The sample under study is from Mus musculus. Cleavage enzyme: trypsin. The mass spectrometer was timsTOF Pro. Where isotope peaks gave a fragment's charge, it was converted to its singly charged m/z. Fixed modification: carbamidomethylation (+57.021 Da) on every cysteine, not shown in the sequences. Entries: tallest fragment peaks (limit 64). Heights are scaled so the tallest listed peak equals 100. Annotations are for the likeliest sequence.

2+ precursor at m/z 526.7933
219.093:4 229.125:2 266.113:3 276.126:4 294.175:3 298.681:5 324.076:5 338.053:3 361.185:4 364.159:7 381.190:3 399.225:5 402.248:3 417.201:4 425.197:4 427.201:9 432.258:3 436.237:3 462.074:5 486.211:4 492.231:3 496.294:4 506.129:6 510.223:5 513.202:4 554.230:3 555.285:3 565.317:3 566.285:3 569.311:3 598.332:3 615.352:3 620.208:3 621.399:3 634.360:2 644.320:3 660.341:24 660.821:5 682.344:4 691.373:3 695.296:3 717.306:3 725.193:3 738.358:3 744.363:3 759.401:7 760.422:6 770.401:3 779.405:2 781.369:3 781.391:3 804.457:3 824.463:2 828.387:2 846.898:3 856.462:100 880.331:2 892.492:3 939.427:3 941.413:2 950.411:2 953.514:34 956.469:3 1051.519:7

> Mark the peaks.
361.185 [y3 +ADR], 660.341 [y5 +LW], 856.462 [y7 +PV], 953.514 [y8 +P], 294.175 [b3 +VPP]

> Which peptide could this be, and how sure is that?
1. VPPVLWADR: high, 95%

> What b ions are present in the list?
b3.